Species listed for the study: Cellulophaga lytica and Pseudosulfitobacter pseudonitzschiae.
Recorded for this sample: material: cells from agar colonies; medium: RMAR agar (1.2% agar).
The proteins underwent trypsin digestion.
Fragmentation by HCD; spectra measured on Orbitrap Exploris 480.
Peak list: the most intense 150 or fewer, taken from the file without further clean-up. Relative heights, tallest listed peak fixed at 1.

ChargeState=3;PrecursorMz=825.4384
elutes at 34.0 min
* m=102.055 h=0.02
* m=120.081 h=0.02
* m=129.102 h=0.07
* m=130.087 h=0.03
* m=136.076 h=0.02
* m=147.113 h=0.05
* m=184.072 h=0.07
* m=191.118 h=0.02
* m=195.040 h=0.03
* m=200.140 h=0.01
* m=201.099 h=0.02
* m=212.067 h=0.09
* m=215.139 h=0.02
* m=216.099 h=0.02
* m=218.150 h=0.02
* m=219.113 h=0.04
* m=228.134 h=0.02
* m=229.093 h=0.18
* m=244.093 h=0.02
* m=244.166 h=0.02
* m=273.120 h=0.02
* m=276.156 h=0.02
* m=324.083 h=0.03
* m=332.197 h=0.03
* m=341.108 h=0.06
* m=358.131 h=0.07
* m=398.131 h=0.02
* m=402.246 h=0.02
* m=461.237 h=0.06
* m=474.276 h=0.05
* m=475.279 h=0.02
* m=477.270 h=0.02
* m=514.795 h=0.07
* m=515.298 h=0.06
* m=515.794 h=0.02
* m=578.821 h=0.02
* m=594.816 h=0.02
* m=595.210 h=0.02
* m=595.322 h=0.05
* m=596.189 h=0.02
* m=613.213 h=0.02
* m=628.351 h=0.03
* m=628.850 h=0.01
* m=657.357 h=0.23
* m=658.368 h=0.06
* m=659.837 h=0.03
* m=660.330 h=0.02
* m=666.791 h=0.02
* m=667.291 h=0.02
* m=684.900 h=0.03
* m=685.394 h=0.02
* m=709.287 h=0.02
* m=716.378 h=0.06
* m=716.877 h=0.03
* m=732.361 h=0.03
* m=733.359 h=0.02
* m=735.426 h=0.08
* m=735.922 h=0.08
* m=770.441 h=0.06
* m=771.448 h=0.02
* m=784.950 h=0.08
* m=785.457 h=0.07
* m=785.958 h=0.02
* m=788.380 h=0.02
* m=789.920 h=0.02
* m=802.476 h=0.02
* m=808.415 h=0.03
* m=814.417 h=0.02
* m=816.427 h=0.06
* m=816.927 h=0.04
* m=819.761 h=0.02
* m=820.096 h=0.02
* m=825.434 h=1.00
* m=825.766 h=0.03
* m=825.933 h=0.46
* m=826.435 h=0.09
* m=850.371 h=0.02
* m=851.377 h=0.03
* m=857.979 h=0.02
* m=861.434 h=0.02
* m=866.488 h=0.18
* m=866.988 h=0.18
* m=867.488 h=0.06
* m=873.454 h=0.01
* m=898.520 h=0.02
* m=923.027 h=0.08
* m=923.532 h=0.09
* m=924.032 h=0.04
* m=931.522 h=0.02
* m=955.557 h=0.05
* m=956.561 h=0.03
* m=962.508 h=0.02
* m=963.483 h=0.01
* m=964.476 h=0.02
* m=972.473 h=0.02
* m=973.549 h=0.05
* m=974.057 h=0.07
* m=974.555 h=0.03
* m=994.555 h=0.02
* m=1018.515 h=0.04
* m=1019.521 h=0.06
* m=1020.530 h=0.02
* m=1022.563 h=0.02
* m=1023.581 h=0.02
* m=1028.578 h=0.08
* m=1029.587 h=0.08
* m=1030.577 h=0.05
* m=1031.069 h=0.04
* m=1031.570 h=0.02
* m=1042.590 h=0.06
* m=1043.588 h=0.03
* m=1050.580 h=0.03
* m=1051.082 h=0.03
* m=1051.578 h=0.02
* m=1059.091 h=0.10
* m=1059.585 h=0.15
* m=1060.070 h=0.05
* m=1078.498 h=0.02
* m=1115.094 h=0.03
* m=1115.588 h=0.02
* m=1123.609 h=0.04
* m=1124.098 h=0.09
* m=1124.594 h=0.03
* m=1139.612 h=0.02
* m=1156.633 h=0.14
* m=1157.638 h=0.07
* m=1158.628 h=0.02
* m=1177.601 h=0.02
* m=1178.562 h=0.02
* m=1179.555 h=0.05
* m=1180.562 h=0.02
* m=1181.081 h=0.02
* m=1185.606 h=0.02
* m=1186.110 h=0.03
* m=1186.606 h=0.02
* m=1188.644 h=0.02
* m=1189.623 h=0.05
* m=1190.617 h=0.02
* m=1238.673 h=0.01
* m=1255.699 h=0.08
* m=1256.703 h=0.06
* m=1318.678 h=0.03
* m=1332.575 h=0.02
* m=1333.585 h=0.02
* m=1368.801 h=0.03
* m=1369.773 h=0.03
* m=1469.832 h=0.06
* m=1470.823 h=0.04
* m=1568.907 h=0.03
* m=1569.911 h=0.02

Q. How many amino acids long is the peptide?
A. Its length is 23 residues.

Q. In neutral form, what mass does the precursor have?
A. 2473.293 Da; that is (m/z − 1.00728) times 3.

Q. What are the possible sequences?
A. NNEGNTLYVTLVNSGKLPVGQEK
Match confidence: confident

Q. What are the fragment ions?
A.
immonium E 102.055
y(1)-H2O 129.102
y(1)-NH3 130.087
immonium Y 136.076
y(1) 147.113
a(2) 201.099
b(2)-NH3 212.067
internal TL 215.139
internal NT 216.099
b(2) 229.093
internal NE 244.093
internal GNT 273.120
y(2) 276.156
b(3)-NH3 341.108
b(3) 358.131
b(4)-NH3 398.131
y(4) 461.237
internal TLYV 477.270
y(11)++ 578.821
b(6)-NH3 613.213
y(12)++ 628.351
y(12)++ M+1 628.850
y(6) 657.357
y(13)++ 684.900
y(14)++ 735.426
y(14)++ M+1 735.922
y(7) 770.441
y(7) M+1 771.448
y(15)++ 784.950
y(15)++ M+1 785.457
y(15)++ M+2 785.958
parent-NH3+++ 819.761
parent-NH3+++ M+1 820.096
parent+++ 825.434
parent+++ M+1 825.766
y(16)-NH3++ 857.979
y(16)++ 866.488
y(16)++ M+1 866.988
y(16)++ M+2 867.488
y(17)++ 923.027
y(17)++ M+1 923.532
y(17)++ M+2 924.032
y(9) 955.557
y(9) M+1 956.561
y(18)++ 973.549
y(18)++ M+1 974.057
y(18)++ M+2 974.555
y(19)++ 1030.577
y(19)++ M+1 1031.069
y(19)++ M+2 1031.570
y(10) 1042.590
y(10) M+1 1043.588
y(20)-NH3++ 1050.580
y(20)-NH3++ M+1 1051.082
y(20)-NH3++ M+2 1051.578
y(20)++ 1059.091
y(20)++ M+1 1059.585
y(21)-NH3++ 1115.094
y(21)-NH3++ M+1 1115.588
y(21)++ 1123.609
y(11)-NH3 1139.612
y(11) 1156.633
y(11) M+1 1157.638
y(12)-NH3 1238.673
y(12) 1255.699
y(12) M+1 1256.703
b(12) 1318.678
y(13) 1368.801
y(14) 1469.832
y(15) 1568.907
y(15) M+1 1569.911

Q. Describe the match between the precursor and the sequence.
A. A theoretical m/z of 825.4344 puts the error at +4.9 ppm.